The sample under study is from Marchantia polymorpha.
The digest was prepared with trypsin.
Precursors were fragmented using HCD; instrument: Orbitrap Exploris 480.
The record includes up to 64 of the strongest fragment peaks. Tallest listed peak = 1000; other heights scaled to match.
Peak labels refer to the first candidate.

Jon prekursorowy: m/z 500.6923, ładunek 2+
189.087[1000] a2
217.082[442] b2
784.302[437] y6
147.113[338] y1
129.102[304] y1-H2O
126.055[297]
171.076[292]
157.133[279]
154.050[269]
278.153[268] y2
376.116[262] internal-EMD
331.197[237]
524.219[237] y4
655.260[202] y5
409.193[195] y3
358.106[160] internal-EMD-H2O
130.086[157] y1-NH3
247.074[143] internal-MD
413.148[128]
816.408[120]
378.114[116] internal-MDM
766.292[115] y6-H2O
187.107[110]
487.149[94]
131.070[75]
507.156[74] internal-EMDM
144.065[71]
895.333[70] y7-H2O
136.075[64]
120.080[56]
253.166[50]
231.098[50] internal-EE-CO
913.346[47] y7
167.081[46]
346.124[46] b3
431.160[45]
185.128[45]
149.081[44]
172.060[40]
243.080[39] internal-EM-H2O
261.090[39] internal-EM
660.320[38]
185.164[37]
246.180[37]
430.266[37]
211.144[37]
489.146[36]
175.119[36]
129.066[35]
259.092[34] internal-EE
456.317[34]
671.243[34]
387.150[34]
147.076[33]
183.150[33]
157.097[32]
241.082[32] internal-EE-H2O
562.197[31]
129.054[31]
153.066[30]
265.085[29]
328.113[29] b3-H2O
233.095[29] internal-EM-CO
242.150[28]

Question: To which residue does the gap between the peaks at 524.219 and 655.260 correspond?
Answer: The interval measures 131.041 and matches methionine (M), residue mass 131.040.

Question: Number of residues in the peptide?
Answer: Number of residues: 8.

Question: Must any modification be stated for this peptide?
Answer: No.

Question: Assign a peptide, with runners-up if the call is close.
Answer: SEEMDMMK (99%)

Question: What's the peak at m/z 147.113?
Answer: m/z 147.113, ion y1, the last residue (K), charge 1+.

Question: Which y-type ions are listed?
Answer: y1, y2, y3, y4, y5, y6 and y7.

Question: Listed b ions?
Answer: b2 and b3.